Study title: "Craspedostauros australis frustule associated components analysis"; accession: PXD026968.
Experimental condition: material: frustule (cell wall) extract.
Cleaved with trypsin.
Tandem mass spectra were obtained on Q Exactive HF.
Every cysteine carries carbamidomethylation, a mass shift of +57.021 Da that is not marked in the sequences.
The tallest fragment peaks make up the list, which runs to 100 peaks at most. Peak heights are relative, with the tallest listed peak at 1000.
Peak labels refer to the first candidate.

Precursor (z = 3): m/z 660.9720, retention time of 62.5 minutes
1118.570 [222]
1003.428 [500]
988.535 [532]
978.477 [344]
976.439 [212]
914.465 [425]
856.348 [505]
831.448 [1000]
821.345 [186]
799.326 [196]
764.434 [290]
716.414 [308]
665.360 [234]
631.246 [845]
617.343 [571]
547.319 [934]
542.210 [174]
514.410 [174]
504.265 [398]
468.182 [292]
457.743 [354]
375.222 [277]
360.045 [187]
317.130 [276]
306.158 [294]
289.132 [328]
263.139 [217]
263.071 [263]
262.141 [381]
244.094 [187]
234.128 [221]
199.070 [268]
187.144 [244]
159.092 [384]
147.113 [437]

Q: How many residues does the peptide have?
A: A total of 17 residues.

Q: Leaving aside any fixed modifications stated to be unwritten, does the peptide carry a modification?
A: Yes: oxidation on M10.

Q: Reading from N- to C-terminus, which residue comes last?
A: K = lysine.

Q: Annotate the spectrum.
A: 147.113 -> y1 +K | 262.141 -> y2 +D | 375.222 -> y3 +L | 504.265 -> y4 +E | 617.343 -> y5 +I | 716.414 -> y6 +V | 831.448 -> y7 +D | 978.477 -> y8 +M(+15.99) | 468.182 -> b4 | 631.246 -> b5 +Y | 799.326 -> b7 +PA | 856.348 -> b8 +G | 1003.428 -> b9 +F | 1118.570 -> y10-CH4SO | 199.070 -> b2-H2O | 263.071 -> internal M(+15.99)D

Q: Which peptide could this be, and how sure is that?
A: TDHNYPAGFM(+15.99)DVIELDK
Assignment confidence: 0.99
Competing matches: none

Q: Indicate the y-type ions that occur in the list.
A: y1, y2, y3, y4, y5, y6, y7 and y8.